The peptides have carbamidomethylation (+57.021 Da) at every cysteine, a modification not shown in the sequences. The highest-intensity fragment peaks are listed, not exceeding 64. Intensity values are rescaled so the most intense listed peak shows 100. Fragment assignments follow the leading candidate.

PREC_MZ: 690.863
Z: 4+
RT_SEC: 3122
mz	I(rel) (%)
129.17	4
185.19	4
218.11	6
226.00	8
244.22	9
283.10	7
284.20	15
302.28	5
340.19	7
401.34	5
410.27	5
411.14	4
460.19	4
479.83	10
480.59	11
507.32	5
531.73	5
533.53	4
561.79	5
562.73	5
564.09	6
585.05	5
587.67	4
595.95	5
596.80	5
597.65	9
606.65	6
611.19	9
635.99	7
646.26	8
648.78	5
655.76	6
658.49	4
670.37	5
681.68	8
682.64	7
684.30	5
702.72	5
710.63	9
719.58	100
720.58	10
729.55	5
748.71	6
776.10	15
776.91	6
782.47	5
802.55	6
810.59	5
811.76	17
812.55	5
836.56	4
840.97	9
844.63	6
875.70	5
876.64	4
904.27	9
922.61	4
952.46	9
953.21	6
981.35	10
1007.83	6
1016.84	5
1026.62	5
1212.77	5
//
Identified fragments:
mz,ion
218.11,y2
1212.77,y11
719.58,y13 2+
776.10,y14 2+
811.76,y15 2+
875.70,y16 2+
904.27,y17 2+
952.46,y18 2+
981.35,y19 2+
302.28,b3
401.34,b4
729.55,b7
129.17,y1-H2O
284.20,b3-H2O
782.47,b8-H2O
710.63,y13-H2O 2+ or b15 2+
Shortlist:
* STLVNTLAGPGQALPQETGGIREHDAK: near certain, 99%
Bond coverage: 12 of 26; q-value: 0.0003; Order not fixed by the main ion series: S1-L3, N5-L7, P15-Q16, E17-D25, A26-K27

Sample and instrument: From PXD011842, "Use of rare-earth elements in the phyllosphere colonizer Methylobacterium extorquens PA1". The sample derives from Methylorubrum extorquens PA1. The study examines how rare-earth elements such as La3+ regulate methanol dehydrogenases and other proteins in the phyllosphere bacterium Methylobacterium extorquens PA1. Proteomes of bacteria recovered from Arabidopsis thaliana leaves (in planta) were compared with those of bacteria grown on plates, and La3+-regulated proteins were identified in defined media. Recorded for this sample: strain: PA1; material: bacterial cells. The proteins underwent trypsin digestion. Fragmentation: HCD; instrument: Orbitrap Fusion. The fragment scans are low resolution (about ±0.5 m/z).